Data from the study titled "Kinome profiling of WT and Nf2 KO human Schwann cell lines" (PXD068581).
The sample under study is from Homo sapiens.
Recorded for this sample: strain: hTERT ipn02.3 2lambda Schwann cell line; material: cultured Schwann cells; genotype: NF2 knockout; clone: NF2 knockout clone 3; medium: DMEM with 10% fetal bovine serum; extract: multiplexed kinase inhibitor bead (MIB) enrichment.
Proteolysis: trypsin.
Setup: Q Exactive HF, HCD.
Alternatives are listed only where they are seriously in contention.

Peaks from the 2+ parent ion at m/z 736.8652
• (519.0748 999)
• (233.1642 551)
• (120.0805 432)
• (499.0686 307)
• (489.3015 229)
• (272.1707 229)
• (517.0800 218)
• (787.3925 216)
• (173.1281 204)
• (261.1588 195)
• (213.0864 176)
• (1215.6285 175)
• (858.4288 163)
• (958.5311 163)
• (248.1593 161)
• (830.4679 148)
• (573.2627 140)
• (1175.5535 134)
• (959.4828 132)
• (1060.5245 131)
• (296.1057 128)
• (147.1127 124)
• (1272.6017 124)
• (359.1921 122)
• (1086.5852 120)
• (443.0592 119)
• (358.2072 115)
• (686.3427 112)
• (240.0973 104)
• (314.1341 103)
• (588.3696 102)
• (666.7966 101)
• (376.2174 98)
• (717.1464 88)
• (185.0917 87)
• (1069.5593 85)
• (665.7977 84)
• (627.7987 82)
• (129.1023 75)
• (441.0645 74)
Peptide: SLPDTTATLGDEPR
How sure: 99%
Competing matches: none close
Mods: none; Theoretical neutral mass: 1471.7155 Da; Intensity explained: 25%; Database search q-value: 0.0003; Organism: Homo sapiens; Precursor neutral mass: 1471.716 Da; Termini: one end was not made by the enzyme
Fragment annotation:
• (519.0748 999) [?]
• (233.1642 551) [?]
• (120.0805 432) [?]
• (499.0686 307) [?]
• (489.3015 229) [?]
• (272.1707 229) [y2]
• (517.0800 218) [?]
• (787.3925 216) [b8]
• (173.1281 204) [a2]
• (261.1588 195) [?]
• (213.0864 176) [?]
• (1215.6285 175) [?]
• (858.4288 163) [y8]
• (958.5311 163) [?]
• (248.1593 161) [?]
• (830.4679 148) [?]
• (573.2627 140) [y5]
• (1175.5535 134) [y11]
• (959.4828 132) [y9]
• (1060.5245 131) [y10]
• (296.1057 128) [?]
• (147.1127 124) [?]
• (1272.6017 124) [y12]
• (359.1921 122) [?]
• (1086.5852 120) [?]
• (443.0592 119) [?]
• (358.2072 115) [?]
• (686.3427 112) [b7]
• (240.0973 104) [?]
• (314.1341 103) [internal PDT]
• (588.3696 102) [?]
• (666.7966 101) [?]
• (376.2174 98) [?]
• (717.1464 88) [?]
• (185.0917 87) [?]
• (1069.5593 85) [?]
• (665.7977 84) [?]
• (627.7987 82) [y12-H2O++]
• (129.1023 75) [?]
• (441.0645 74) [?]